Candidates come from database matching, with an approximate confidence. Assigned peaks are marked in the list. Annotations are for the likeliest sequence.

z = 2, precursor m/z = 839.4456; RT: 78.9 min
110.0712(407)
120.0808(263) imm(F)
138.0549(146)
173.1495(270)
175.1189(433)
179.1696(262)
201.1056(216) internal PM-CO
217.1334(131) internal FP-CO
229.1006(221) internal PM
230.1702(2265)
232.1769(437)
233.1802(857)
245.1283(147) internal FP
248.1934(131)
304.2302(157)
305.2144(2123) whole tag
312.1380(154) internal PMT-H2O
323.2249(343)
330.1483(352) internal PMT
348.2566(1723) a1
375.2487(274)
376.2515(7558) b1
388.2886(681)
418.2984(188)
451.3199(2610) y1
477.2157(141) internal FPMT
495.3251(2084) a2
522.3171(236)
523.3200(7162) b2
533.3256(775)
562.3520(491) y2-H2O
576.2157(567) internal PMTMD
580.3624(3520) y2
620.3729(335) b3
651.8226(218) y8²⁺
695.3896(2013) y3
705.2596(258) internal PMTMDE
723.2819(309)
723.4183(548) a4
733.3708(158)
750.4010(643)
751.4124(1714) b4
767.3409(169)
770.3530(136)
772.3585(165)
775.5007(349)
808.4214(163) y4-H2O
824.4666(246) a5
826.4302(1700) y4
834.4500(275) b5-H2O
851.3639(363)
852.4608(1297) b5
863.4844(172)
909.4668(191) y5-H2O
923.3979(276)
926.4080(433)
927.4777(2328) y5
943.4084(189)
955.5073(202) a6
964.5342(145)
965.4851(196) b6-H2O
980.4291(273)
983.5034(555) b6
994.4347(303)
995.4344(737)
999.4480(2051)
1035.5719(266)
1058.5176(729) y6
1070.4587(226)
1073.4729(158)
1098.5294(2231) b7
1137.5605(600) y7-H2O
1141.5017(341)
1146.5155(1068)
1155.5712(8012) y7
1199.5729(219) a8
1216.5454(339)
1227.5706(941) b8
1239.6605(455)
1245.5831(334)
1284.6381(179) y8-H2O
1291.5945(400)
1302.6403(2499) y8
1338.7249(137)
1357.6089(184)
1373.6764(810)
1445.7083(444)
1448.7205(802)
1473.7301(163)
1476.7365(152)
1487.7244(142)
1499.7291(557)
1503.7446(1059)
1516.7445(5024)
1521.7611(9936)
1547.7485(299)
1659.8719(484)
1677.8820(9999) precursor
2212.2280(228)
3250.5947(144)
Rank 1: [TMTpro]-AFPMTMDEK[TMTpro] (prob. 99%)
Modified residues: a TMTpro tag on the N-terminus and a TMTpro tag on K9
Formula: C62[13C]14H122N12[15N]4O21S2
Calculated monoisotopic mass: 1676.8763 Da
Error: +0.2 ppm
Share of listed intensity explained: 63%
Backbone bonds with an ion: 8 of 8
Taxon: Rattus norvegicus
Measured neutral mass: 1676.877 Da
Residues the ladder does not order: none

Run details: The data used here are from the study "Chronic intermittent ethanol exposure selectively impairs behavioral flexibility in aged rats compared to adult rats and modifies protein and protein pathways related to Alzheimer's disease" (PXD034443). The analysed material came from Rattus norvegicus. Conditions of this sample: material: hippocampus; time: young adult (8 weeks old at start); tmt mix: ethanol gavage and water gavage rats; fraction: 7. Proteolytic enzyme: trypsin. Spectra were acquired on Q Exactive HF.